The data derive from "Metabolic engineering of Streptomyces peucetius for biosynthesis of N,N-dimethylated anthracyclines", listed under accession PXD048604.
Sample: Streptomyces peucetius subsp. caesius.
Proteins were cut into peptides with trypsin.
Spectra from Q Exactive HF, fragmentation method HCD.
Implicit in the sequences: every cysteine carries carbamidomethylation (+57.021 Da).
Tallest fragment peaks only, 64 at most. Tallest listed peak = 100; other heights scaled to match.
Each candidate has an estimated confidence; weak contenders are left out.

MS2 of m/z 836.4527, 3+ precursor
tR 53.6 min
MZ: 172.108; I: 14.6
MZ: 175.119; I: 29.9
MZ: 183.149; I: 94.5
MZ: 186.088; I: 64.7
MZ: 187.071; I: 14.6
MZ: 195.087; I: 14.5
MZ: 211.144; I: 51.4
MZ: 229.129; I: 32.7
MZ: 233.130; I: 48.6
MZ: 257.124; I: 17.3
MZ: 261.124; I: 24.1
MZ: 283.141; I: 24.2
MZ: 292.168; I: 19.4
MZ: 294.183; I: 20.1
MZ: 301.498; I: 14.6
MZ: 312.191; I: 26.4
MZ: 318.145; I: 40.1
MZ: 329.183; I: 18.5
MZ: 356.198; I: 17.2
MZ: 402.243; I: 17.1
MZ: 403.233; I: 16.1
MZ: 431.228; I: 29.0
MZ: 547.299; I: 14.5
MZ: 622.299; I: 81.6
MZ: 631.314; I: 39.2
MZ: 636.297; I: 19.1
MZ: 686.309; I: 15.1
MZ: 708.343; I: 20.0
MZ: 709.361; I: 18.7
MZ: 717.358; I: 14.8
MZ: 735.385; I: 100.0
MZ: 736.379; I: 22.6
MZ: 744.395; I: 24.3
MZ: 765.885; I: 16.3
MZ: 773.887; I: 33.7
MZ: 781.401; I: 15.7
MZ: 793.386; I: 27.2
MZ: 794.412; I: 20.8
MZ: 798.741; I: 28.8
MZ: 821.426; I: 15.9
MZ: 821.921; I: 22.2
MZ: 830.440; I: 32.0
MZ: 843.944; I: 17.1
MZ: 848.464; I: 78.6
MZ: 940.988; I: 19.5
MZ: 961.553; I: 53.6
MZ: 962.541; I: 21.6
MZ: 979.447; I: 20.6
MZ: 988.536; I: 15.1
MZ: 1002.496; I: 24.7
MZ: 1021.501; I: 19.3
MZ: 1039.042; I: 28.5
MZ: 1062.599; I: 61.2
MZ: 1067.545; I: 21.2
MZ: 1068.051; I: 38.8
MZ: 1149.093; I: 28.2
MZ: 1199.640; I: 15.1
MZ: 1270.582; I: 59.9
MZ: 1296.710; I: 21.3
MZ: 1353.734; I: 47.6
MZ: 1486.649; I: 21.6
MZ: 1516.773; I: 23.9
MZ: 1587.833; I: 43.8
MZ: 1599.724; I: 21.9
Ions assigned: y1 +R = 175.12; y6 = 622.30; y7 +L = 735.39; y8 +L = 848.46; y9 +L = 961.55; y10 +T = 1062.60; y11 +H = 1199.64; y12 +P = 1296.71; y13 +G = 1353.73; y14 +Y = 1516.77; y15 +A = 1587.83; y15++ = 794.41; y16++ +V = 843.94; y18++ +GH = 940.99; y20++ +PV = 1039.04; y21++ +G = 1067.55; y22++ +Y = 1149.09; b2 +LP = 211.14; b4 +YG = 431.23; b8 = 821.43; b15++ = 773.89; b16++ +L = 830.44; y7-H2O = 717.36; b3-H2O = 356.20; a2 = 183.15; a4 = 403.23; int. GH = 195.09; int. PY-CO = 233.13; int. PY = 261.12; int. PYG = 318.15; y21++ isotope = 1068.05
Candidate: LPYGPVGHVAYGPHTLLLSATMGR - very likely, 90%
Mods: none | Calculated monoisotopic mass: 2506.3155 Da | Mass error: +8.3 ppm | Precursor neutral mass: 2506.336 Da | Residues whose order the peaks leave open: L1-P2, P5-V6, G7-H8, S19-G23